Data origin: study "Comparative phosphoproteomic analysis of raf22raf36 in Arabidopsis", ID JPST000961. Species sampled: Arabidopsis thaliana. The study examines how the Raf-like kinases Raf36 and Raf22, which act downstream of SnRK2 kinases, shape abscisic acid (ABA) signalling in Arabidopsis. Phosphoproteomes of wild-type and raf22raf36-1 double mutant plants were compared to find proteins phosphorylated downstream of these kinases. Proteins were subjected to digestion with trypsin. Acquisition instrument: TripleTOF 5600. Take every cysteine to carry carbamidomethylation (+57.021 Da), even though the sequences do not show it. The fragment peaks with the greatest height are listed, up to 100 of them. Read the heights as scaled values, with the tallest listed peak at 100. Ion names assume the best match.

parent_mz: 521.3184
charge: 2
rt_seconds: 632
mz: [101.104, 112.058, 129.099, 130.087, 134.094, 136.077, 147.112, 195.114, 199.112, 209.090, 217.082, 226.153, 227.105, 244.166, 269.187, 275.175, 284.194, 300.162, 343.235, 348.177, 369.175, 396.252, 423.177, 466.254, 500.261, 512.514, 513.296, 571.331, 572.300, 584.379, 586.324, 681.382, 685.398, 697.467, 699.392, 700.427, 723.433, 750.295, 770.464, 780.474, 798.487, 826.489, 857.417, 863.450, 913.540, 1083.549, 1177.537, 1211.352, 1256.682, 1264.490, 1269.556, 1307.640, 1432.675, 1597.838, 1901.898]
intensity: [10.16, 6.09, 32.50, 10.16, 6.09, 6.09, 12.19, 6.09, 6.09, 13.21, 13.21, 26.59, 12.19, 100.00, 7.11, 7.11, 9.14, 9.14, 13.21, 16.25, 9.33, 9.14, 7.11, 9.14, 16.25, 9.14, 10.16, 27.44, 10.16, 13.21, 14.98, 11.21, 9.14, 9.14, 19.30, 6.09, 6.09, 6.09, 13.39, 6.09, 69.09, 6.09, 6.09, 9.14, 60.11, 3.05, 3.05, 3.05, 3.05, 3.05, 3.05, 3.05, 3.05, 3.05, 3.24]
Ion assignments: y1-17 (130.087) | y1 (147.112) | int(DT) (217.082) | b2-17 (227.105) | y2 (244.166) | y3 (343.235) | y6 (584.379) | b7-18 (681.382) | y7 (697.467) | b7 (699.392) | b8-18 (780.474) | b8 (798.487) | y9 (913.540)
Rank 1: KDTIIGAVPK 99%
Modifications: none; Mass error: -0.7 ppm; Bond coverage: 6 of 9; Neutral mass: 1040.622 Da; Order not shown by the fragments: D2-T3, I5-A7